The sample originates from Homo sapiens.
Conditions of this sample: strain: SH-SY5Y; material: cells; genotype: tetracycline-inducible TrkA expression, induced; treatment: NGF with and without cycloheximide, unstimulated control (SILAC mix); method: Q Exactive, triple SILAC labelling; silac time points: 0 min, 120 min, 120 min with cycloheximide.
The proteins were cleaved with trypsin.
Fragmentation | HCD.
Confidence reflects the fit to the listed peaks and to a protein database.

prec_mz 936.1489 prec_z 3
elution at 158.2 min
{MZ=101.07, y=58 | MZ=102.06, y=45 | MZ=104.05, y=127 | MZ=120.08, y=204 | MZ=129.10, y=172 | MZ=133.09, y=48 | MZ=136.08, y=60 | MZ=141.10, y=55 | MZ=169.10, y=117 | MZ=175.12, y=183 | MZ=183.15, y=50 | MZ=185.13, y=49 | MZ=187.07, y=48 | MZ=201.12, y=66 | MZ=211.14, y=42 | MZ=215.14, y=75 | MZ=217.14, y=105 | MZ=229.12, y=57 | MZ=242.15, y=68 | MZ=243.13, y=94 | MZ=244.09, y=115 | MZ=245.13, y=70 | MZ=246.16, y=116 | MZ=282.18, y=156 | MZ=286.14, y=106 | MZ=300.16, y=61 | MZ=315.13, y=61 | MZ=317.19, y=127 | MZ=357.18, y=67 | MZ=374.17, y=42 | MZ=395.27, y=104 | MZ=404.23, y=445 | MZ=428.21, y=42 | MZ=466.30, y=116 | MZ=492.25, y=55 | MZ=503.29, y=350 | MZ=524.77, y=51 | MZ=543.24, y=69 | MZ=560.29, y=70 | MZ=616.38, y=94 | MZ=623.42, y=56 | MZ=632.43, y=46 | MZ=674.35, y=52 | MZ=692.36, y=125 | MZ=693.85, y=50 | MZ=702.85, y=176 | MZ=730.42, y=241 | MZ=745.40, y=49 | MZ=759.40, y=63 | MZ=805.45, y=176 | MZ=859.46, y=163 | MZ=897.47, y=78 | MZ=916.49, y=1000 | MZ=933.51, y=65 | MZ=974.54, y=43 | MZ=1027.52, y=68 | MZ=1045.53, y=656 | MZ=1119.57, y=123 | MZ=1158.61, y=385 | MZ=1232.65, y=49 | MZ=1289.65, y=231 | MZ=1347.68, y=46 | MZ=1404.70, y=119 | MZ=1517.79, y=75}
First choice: KTFDSLIQDALDGLMLEGENIVSAAR (high, 99%)
Molecular formula: C121H200N32O42S
Theoretical neutral mass: 2805.4219 Da
Mass error: +1.1 ppm
Backbone bonds with an ion: 21 of 25
From protein: Exocyst complex component 7 (EXOC7, Q9UPT5)
Order not fixed by the main ion series: K1-D4, S5-L6
Annotation:
{MZ=101.07, y=58, id=imm. Q | MZ=102.06, y=45, id=imm. E | MZ=104.05, y=127, id=imm. M | MZ=120.08, y=204, id=imm. F | MZ=129.10, y=172, id=unassigned | MZ=133.09, y=48, id=unassigned | MZ=136.08, y=60, id=unassigned | MZ=141.10, y=55, id=unassigned | MZ=169.10, y=117, id=unassigned | MZ=175.12, y=183, id=y1 | MZ=183.15, y=50, id=unassigned | MZ=185.13, y=49, id=int. AL | MZ=187.07, y=48, id=int. DA | MZ=201.12, y=66, id=int. SL | MZ=211.14, y=42, id=unassigned | MZ=215.14, y=75, id=int. LE-CO | MZ=217.14, y=105, id=int. LM-CO | MZ=229.12, y=57, id=int. LD | MZ=242.15, y=68, id=int. IQ | MZ=243.13, y=94, id=int. LE | MZ=244.09, y=115, id=int. QD | MZ=245.13, y=70, id=int. LM | MZ=246.16, y=116, id=y2 | MZ=282.18, y=156, id=unassigned | MZ=286.14, y=106, id=int. LDG | MZ=300.16, y=61, id=int. DAL | MZ=315.13, y=61, id=int. QDA | MZ=317.19, y=127, id=y3 | MZ=357.18, y=67, id=int. IQD | MZ=374.17, y=42, id=int. MLE | MZ=395.27, y=104, id=unassigned | MZ=404.23, y=445, id=y4 | MZ=428.21, y=42, id=int. IQDA | MZ=466.30, y=116, id=unassigned | MZ=492.25, y=55, id=b4 | MZ=503.29, y=350, id=y5 | MZ=524.77, y=51, id=b9++ | MZ=543.24, y=69, id=unassigned | MZ=560.29, y=70, id=b10++ | MZ=616.38, y=94, id=y6 | MZ=623.42, y=56, id=unassigned | MZ=632.43, y=46, id=unassigned | MZ=674.35, y=52, id=b12++ | MZ=692.36, y=125, id=b6 | MZ=693.85, y=50, id=b13-H2O++ | MZ=702.85, y=176, id=b13++ | MZ=730.42, y=241, id=y7 | MZ=745.40, y=49, id=unassigned | MZ=759.40, y=63, id=b14++ | MZ=805.45, y=176, id=b7 | MZ=859.46, y=163, id=y8 | MZ=897.47, y=78, id=unassigned | MZ=916.49, y=1000, id=y9 | MZ=933.51, y=65, id=b8 | MZ=974.54, y=43, id=unassigned | MZ=1027.52, y=68, id=y10-H2O | MZ=1045.53, y=656, id=y10 | MZ=1119.57, y=123, id=b10 | MZ=1158.61, y=385, id=y11 | MZ=1232.65, y=49, id=b11 | MZ=1289.65, y=231, id=y12 | MZ=1347.68, y=46, id=b12 | MZ=1404.70, y=119, id=b13 | MZ=1517.79, y=75, id=b14}